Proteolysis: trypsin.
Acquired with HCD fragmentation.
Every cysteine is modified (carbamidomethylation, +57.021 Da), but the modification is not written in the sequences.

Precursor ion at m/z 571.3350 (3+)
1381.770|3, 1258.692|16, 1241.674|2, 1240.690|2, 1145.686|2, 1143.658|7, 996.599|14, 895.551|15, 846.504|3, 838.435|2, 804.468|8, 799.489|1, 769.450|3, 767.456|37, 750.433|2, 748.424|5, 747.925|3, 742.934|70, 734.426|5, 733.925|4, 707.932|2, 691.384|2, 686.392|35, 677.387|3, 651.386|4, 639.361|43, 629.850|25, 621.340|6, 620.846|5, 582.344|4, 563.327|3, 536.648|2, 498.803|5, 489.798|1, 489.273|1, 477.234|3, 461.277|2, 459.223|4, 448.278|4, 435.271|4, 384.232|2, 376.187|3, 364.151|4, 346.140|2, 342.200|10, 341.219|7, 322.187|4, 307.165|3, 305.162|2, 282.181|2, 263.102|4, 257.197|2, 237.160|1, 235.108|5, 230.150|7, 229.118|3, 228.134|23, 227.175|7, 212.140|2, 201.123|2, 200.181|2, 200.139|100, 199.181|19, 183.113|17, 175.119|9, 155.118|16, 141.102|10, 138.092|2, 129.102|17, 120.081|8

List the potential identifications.
NILIDFTKKGFLFR
Assignment confidence: almost certain, 99%

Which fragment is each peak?
Imm-F at 120.081 | y1 at 175.119 | internal IL-CO at 199.181 | a2 at 200.139 | internal ID-CO at 201.123 | internal TK-H2O at 212.140 | internal IL at 227.175 | b2 at 228.134 | internal ID at 229.118 | internal TK at 230.150 | internal DF-CO at 235.108 | internal KK at 257.197 | internal DF at 263.102 | y2-NH3 at 305.162 | y2 at 322.187 | b3 at 341.219 | internal LID at 342.200 | internal DFT-H2O at 346.140 | internal DFT at 364.151 | internal IDF at 376.187 | y6²⁺ at 384.232 | y3 at 435.271 | y7²⁺ at 448.278 | internal IDFT at 477.234 | internal LIDF at 489.273 | y8-H2O²⁺ at 489.798 | y8²⁺ at 498.803 | y9-H2O²⁺ at 563.327 | y4 at 582.344 | y10-H2O²⁺ at 620.846 | y10-NH3²⁺ at 621.340 | y10²⁺ at 629.850 | y5 at 639.361 | y11-H2O²⁺ at 677.387 | y11²⁺ at 686.392 | y12-H2O²⁺ at 733.925 | y12-NH3²⁺ at 734.426 | y12²⁺ at 742.934 | y6-NH3 at 750.433 | y6 at 767.456 | y7 at 895.551 | y8 at 996.599 | y9 at 1143.658 | y10-H2O at 1240.690 | y10-NH3 at 1241.674 | y10 at 1258.692

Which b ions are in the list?
b2 and b3.

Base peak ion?
The peak at m/z 200.139 is the ion a2, which here means the first 2 residues (NI), charge 1+, minus CO.

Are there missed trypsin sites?
The peptide has 2, after K8 and K9.

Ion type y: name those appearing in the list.
y1, y2, y3, y4, y5, y6, y7, y8, y9, y10, y11 and y12.